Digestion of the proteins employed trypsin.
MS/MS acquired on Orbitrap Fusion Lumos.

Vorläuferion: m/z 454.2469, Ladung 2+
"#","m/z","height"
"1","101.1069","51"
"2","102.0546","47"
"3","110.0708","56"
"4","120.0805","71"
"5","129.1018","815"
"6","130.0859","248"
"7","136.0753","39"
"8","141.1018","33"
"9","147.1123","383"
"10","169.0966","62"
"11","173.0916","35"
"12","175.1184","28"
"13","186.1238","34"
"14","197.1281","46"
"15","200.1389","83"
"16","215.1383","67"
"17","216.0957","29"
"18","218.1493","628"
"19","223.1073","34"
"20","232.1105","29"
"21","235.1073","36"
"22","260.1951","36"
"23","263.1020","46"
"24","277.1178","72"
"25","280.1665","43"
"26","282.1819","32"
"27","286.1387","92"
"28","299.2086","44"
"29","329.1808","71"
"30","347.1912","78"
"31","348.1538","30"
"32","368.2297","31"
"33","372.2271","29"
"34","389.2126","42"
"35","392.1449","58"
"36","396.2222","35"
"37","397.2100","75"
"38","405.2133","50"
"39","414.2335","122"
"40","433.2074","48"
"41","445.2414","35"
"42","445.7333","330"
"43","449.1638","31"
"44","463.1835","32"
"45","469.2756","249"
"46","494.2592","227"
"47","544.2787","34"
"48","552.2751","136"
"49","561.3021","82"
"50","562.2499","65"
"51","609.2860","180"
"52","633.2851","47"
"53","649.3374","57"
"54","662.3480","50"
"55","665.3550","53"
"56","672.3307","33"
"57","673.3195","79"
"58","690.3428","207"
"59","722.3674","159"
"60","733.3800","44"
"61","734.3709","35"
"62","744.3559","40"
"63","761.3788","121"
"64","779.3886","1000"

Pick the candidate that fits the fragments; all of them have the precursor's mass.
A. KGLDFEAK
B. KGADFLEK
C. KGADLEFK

KGLDFEAK, labeled A. b and y ions matched to peaks: 13 for A, 5 for B and 5 for C.

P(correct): 99%
Marked peaks: a1 at 101.11 | immonium E at 102.05 | immonium F at 120.08 | y1-H2O at 129.10 | y1-NH3 at 130.09 | y1 at 147.11 | b2-NH3 at 169.10 | b2 at 186.12 | y2-H2O at 200.14 | y2 at 218.15 | int. DF-CO at 235.11 | int. DF at 263.10 | int. FE at 277.12 | b3-NH3 at 282.18 | int. GLD at 286.14 | b3 at 299.21 | y3-H2O at 329.18 | y3 at 347.19 | int. FEA at 348.15 | int. DFE at 392.14 | b4-H2O at 396.22 | b4-NH3 at 397.21 | b4 at 414.23 | int. GLDF at 433.21 | precursor-H2O++ at 445.24 | precursor-NH3++ at 445.73 | int. DFEA at 463.18 | y4 at 494.26 | b5-NH3 at 544.28 | b5 at 561.30 | y5 at 609.29 | a6 at 662.35 | b6-H2O at 672.33 | b6-NH3 at 673.32 | b6 at 690.34 | y6 at 722.37 | b7-NH3 at 744.36 | b7 at 761.38 | y7 at 779.39